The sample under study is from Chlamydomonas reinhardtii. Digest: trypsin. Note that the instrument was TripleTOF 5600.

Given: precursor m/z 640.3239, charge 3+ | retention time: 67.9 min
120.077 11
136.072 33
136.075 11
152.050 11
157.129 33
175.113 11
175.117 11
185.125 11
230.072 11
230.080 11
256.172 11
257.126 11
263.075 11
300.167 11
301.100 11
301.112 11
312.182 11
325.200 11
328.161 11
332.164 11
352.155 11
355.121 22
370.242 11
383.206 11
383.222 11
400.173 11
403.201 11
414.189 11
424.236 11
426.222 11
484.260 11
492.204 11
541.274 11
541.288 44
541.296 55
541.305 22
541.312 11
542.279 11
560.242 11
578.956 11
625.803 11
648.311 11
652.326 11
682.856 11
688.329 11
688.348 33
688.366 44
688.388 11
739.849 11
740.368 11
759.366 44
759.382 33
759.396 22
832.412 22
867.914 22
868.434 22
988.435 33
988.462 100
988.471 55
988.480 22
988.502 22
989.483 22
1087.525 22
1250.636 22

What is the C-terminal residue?
Arginine, R.

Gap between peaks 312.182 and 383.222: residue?
gap=71.040; residue=alanine (A); residue mass=71.037

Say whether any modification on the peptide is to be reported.
No, none to report.

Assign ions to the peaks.
136.075 = immonium Y, 175.117 = y1+, 257.126 = internal AAN, 301.112 = internal NAD, 312.182 = y2+, 328.161 = internal AANA, 383.222 = y3+, 484.260 = y4+, 541.288 = y5+, 625.803 = y11++, 652.326 = b7-NH3+, 688.348 = y6+, 739.849 = y13++, 759.396 = y7+, 832.412 = b8+, 867.914 = y16++, 988.462 = y9+, 1087.525 = y10+

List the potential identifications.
{"LAANADLYVNDAFGTAHR": "confident"}

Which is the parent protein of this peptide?
Phosphoglycerate kinase, chloroplastic (P41758), residues 198 to 215 (shared; other genes: 1).

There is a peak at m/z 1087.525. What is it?
m/z 1087.525 is assigned as y10+, that is, the last 10 residues (VNDAFGTAHR), charge 1+.